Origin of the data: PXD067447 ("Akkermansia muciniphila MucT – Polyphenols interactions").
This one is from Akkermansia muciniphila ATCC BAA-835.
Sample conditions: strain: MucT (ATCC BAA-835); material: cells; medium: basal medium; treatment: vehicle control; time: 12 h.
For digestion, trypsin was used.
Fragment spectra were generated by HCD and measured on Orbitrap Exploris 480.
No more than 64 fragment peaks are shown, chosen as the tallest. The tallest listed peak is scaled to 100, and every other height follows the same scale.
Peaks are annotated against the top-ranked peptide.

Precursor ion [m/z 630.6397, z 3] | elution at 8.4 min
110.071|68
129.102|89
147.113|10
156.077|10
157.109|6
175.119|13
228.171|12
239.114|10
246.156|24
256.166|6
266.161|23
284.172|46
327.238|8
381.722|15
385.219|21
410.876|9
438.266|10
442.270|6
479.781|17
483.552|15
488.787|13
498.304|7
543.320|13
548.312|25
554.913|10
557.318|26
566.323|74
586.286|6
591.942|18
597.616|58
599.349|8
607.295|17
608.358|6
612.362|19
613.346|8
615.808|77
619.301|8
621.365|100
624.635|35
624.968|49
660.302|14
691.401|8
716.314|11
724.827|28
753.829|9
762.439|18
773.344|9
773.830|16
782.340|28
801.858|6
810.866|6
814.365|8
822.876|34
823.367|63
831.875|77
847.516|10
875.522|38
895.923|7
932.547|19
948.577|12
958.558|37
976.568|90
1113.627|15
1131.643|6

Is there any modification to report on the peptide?
No, none.

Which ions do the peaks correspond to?
175.119	y1
246.156	y2
615.808	y9^2
724.827	y11^2
782.340	y12^2
831.875	y13^2
895.923	y14^2
597.616	y14^3
228.171	b2
327.238	b3
442.270	b4
660.302	b6
822.876	b13^2
157.109	y1-H2O
607.295	y9-NH3^2
716.314	y11-NH3^2
773.830	y12-NH3^2
823.367	y13-NH3^2
814.365	b13-NH3^2
624.635	precursor-H2O^3
624.968	precursor-NH3^3
110.071	Imm-H

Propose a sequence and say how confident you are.
#1 VKVDCDHYRERNEAR [0.99]